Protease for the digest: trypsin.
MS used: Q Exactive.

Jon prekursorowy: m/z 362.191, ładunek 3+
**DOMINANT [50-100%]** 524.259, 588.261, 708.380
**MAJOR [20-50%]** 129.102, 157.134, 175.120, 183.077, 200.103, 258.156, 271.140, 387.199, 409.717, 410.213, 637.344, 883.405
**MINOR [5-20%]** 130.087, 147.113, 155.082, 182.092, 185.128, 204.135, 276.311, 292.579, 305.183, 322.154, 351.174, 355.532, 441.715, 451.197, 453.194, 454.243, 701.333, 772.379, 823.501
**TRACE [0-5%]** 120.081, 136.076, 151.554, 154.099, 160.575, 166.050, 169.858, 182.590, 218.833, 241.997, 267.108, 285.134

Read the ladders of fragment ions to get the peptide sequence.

The 3+ precursor at m/z 362.191 corresponds to a neutral mass of 1083.551 Da.

The y series is read from the C-terminus and starts from water plus a proton (19.018):
y1 175.120: +156.102 = R
y2 322.154: +147.034 = M(+15.99)
y3 451.197: +129.043 = E
y4 588.261: +137.064 = H
y5 701.333: +113.072 = L/I
y6 772.379: +71.046 = A
Interval from the last y ion to the full peptide (MH+): 312.18 = a gap, not read here

What the steps support is [gap 312.18]ALHEM[Oxidation]R; they leave the rest open. L = Leu or Ile.

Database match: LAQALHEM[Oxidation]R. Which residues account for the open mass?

312.18 = LAQ (calculated 312.180)
Peptide mass: 1083.550 Da (calculated).

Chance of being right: 99%
Marked peaks: [(157.134, "a2"), (175.120, "y1"), (185.128, "b2"), (258.156, "y2-CH4SO"), (271.140, "internal AQA"), (322.154, "y2"), (351.174, "y5 2+"), (387.199, "y3-CH4SO"), (441.715, "y7-H2O 2+"), (451.197, "y3"), (524.259, "y4-CH4SO"), (588.261, "y4"), (637.344, "y5-CH4SO"), (701.333, "y5"), (708.380, "y6-CH4SO"), (772.379, "y6"), (883.405, "y7-NH3")]